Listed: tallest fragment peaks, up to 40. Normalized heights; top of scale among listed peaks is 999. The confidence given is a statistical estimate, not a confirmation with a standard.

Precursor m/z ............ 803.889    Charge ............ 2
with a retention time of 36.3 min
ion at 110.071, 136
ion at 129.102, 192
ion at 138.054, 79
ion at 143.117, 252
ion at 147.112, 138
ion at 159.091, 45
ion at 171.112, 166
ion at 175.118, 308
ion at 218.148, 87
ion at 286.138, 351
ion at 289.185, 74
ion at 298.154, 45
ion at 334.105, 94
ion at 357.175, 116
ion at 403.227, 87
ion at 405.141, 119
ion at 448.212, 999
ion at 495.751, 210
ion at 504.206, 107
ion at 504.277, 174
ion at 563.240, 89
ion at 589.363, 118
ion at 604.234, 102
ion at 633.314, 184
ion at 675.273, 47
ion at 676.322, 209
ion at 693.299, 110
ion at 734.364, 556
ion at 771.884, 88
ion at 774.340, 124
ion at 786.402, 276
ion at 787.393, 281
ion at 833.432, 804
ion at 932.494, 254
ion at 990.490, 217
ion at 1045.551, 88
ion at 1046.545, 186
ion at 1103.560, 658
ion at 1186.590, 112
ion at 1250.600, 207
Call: AVDAM[Oxidation]GNVVTETNAAK
Confidence: 0.99
Matched intensity: 58%
Protein: Outer membrane protein U (ompU, P0C6Q6)
Residues: 182-197
Precursor neutral mass: 1605.763 Da
Ions assigned:
ion at 110.071, 136 <none>
ion at 129.102, 192 <y(1)-H2O>
ion at 138.054, 79 <none>
ion at 143.117, 252 <a(2)>
ion at 147.112, 138 <y(1)>
ion at 159.091, 45 <none>
ion at 171.112, 166 <b(2)>
ion at 175.118, 308 <none>
ion at 218.148, 87 <y(2)>
ion at 286.138, 351 <b(3)>
ion at 289.185, 74 <y(3)>
ion at 298.154, 45 <none>
ion at 334.105, 94 <int. DAM[Oxidation]>
ion at 357.175, 116 <b(4)>
ion at 403.227, 87 <y(4)>
ion at 405.141, 119 <none>
ion at 448.212, 999 <none>
ion at 495.751, 210 <none>
ion at 504.206, 107 <b(5)>
ion at 504.277, 174 <y(5)>
ion at 563.240, 89 <none>
ion at 589.363, 118 <none>
ion at 604.234, 102 <none>
ion at 633.314, 184 <y(6)>
ion at 675.273, 47 <b(7)>
ion at 676.322, 209 <none>
ion at 693.299, 110 <none>
ion at 734.364, 556 <y(7)>
ion at 771.884, 88 <precursor-CH4SO^2+>
ion at 774.340, 124 <b(8)>
ion at 786.402, 276 <none>
ion at 787.393, 281 <none>
ion at 833.432, 804 <y(8)>
ion at 932.494, 254 <y(9)>
ion at 990.490, 217 <none>
ion at 1045.551, 88 <none>
ion at 1046.545, 186 <y(10)>
ion at 1103.560, 658 <y(11)>
ion at 1186.590, 112 <none>
ion at 1250.600, 207 <y(12)>

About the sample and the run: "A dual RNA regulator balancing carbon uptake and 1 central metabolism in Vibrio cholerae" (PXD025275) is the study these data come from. The sample was obtained from Vibrio cholerae O1 biovar El Tor str. N16961. The sample: material: cell lysate immunoprecipitate; genotype: wild type with SPA-tagged vcdP over-expression plasmid; treatment: anti-FLAG pull-down; medium: LB; time: mid-log phase. Enzyme used for proteolysis: trypsin. MS2 spectra: HCD, acquired on Q Exactive Plus.